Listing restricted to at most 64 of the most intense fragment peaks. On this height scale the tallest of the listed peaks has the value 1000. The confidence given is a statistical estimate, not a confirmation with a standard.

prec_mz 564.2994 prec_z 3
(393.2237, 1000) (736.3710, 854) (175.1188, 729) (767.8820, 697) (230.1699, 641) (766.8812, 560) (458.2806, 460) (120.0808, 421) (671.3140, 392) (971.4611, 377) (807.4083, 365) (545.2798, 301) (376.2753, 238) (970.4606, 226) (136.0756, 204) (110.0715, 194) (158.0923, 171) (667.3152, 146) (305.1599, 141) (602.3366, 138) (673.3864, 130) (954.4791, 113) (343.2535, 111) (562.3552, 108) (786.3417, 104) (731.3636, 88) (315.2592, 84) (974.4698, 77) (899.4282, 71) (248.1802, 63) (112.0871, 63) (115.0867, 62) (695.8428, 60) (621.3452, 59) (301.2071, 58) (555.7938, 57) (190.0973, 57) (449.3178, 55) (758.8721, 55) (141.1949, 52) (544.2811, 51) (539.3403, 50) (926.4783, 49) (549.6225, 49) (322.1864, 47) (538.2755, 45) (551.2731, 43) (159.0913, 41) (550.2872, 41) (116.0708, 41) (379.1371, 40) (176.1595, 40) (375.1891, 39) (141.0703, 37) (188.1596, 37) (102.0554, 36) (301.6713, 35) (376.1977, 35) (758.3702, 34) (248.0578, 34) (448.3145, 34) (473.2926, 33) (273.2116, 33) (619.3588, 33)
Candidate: no peptide assigned

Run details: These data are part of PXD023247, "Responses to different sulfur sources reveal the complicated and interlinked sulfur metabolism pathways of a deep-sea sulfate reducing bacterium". The sample was sourced from Oceanidesulfovibrio marinus. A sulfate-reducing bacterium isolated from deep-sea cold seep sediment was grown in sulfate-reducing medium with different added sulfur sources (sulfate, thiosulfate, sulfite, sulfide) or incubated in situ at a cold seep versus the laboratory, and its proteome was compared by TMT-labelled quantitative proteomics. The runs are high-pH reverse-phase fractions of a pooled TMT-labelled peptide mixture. Experimental condition: run type: fraction series; strain: CS1; material: cells. The protease here was trypsin. Fragmentation was carried out by HCD, with Q Exactive Plus as the instrument.